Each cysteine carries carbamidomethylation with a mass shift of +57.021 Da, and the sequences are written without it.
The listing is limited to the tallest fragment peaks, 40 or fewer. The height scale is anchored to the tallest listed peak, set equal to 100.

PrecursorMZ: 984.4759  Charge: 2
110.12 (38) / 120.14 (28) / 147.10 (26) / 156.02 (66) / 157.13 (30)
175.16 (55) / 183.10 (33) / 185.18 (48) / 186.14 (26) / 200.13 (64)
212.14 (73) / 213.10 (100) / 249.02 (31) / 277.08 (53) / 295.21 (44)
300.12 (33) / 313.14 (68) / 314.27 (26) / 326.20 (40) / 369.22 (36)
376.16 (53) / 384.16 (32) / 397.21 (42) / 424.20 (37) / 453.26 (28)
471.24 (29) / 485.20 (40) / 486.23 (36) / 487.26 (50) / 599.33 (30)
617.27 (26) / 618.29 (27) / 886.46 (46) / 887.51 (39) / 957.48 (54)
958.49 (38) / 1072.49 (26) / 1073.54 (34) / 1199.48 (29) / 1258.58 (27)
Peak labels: 175.16 y1 | 886.46 y8 | 957.48 y9 | 1072.49 y10 | 1258.58 y12 | 277.08 b2 | 424.20 b3 | 249.02 a2 | 120.14 immonium F | 958.49 y9 M+1
Call: M[Oxidation]EFTGQSVDAPLLSETAR (90%)
Modified residues: oxidation on M1
Chemical formula: C83H134N22O31S
Calculated monoisotopic mass: 1966.9306 Da
Error: +3.4 ppm
Explained intensity: 24%
Bond coverage: 7 of 17
Neutral mass: 1966.937 Da

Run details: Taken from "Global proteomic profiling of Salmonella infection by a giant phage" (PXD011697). The sample was prepared from Salmonella phage SPN3US. Experimental condition: material: cells; medium: M9CA medium with glucose. Digestion enzyme: trypsin. MS/MS acquired on Orbitrap Fusion Lumos. The fragment scans are low resolution (about ±0.5 m/z).